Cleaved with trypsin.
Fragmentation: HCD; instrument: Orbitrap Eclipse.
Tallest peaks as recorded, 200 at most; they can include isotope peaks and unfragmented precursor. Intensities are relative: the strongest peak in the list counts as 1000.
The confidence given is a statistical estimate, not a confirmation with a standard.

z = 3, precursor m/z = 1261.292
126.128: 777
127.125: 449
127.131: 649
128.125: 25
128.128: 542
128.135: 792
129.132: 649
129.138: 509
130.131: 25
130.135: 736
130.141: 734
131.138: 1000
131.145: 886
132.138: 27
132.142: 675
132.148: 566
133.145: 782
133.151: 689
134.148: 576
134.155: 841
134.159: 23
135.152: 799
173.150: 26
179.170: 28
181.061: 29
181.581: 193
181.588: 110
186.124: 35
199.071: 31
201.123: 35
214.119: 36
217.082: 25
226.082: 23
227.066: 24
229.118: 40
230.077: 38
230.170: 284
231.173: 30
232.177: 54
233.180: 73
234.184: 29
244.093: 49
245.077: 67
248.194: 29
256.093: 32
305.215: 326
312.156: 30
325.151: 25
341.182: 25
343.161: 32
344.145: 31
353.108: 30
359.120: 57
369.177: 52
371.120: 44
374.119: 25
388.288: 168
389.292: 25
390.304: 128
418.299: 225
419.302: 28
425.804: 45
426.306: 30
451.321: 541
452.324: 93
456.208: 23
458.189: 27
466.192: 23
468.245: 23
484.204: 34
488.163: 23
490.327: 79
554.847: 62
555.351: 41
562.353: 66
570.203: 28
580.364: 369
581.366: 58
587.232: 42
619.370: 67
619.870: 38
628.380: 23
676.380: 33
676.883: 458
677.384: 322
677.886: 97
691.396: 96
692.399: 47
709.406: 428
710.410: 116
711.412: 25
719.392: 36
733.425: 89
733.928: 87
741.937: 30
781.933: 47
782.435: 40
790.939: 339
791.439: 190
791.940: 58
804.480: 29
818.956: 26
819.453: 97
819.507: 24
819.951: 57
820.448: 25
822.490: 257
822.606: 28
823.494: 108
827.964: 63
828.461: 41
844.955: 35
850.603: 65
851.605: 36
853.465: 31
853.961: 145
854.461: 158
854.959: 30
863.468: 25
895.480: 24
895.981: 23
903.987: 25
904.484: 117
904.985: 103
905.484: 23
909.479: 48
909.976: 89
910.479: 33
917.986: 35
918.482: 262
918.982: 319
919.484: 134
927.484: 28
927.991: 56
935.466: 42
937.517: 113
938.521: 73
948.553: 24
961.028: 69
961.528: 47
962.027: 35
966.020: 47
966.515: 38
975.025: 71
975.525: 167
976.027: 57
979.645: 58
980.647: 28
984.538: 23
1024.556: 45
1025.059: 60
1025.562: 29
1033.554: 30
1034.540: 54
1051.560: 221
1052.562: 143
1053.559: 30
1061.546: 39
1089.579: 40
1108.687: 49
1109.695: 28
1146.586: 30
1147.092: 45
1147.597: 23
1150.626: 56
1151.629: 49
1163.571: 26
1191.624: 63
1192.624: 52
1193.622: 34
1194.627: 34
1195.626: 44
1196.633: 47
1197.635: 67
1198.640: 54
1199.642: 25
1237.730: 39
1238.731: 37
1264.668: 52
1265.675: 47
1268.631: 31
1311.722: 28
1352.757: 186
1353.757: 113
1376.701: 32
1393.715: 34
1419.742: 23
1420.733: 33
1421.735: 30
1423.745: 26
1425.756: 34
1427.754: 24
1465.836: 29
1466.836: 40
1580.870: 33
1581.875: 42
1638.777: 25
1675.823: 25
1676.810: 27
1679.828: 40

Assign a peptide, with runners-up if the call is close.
{"[+304.2071]-IK[+304.2071]EEEDINGS[+79.9663]EIVEDENVNDIEEK[+304.2071]": "confident, 99%"}

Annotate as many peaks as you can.
451.321 -> y1+ | 580.364 -> y2+ | 709.406 -> y3+ | 822.490 -> y4+ | 937.517 -> y5+ | 1051.560 -> y6+ | 1150.626 -> y7+ | 1264.668 -> y8+ | 1393.715 -> y9+ | 418.299 -> b1+ | 850.603 -> b2+ | 425.804 -> b2++ | 979.645 -> b3+ | 490.327 -> b3++ | 1108.687 -> b4+ | 554.847 -> b4++ | 1237.730 -> b5+ | 619.370 -> b5++ | 1352.757 -> b6+ | 676.883 -> b6++ | 1465.836 -> b7+ | 733.425 -> b7++ | 818.956 -> b9++ | 562.353 -> y2-H2O+ | 691.396 -> y3-H2O+ | 804.480 -> y4-H2O+ | 1033.554 -> y6-H2O+ | 1034.540 -> y6-NH3+ | 1376.701 -> y9-NH3+ | 781.933 -> b8-NH3++ | 853.465 -> b10-H3PO4++ | 917.986 -> b11-H3PO4++ | 390.304 -> a1+ | 822.606 -> a2+ | 186.124 -> internal-NV-CO | 201.123 -> internal-DI-CO | 214.119 -> internal-NV | 217.082 -> internal-ED-CO | 226.082 -> internal-EN-H2O | 227.066 -> internal-ED-H2O | 229.118 -> internal-DI | 230.077 -> internal-ND | 244.093 -> internal-EN | 245.077 -> internal-ED | 343.161 -> internal-DIN | 344.145 -> internal-VED | 359.120 -> internal-DEN | 374.119 -> internal-EED | 458.189 -> internal-DENV | 488.163 -> internal-EDEN | 305.215 -> tag ion | 126.128 -> reporter ion | 127.125 -> reporter ion | 127.131 -> reporter ion | 128.125 -> reporter ion | 128.128 -> reporter ion | 128.135 -> reporter ion | 129.132 -> reporter ion | 129.138 -> reporter ion | 130.131 -> reporter ion | 130.135 -> reporter ion | 130.141 -> reporter ion | 131.138 -> reporter ion | 131.145 -> reporter ion | 132.138 -> reporter ion | 132.142 -> reporter ion | 132.148 -> reporter ion | 133.145 -> reporter ion | 133.151 -> reporter ion | 134.148 -> reporter ion | 134.155 -> reporter ion | 134.159 -> reporter ion | 135.152 -> reporter ion | 419.302 -> b1+ M+1 | 426.306 -> b2++ M+1 | 452.324 -> y1+ M+1 | 555.351 -> b4++ M+1 | 581.366 -> y2+ M+1 | 619.870 -> b5++ M+1 | 677.384 -> b6++ M+1 | 677.886 -> b6++ M+2 | 692.399 -> y3-H2O+ M+1 | 710.410 -> y3+ M+1 | 711.412 -> y3+ M+2 | 733.928 -> b7++ M+1 | 782.435 -> b8-NH3++ M+1 | 823.494 -> y4+ M+1 | 851.605 -> b2+ M+1 | 938.521 -> y5+ M+1 | 980.647 -> b3+ M+1 | 1052.562 -> y6+ M+1 | 1053.559 -> y6+ M+2 | 1109.695 -> b4+ M+1 | 1151.629 -> y7+ M+1 | 1238.731 -> b5+ M+1 | 1265.675 -> y8+ M+1 | 1353.757 -> b6+ M+1 | 1466.836 -> b7+ M+1

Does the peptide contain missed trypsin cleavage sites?
n = 1; after K2.

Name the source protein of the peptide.
Translation elongation factor EF-1, subunit alpha, putative (PF3D7_1123400, Q8IIC9), residues 57 to 80.

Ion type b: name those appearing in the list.
b1, b2, b3, b4, b5, b6, b7 and b9.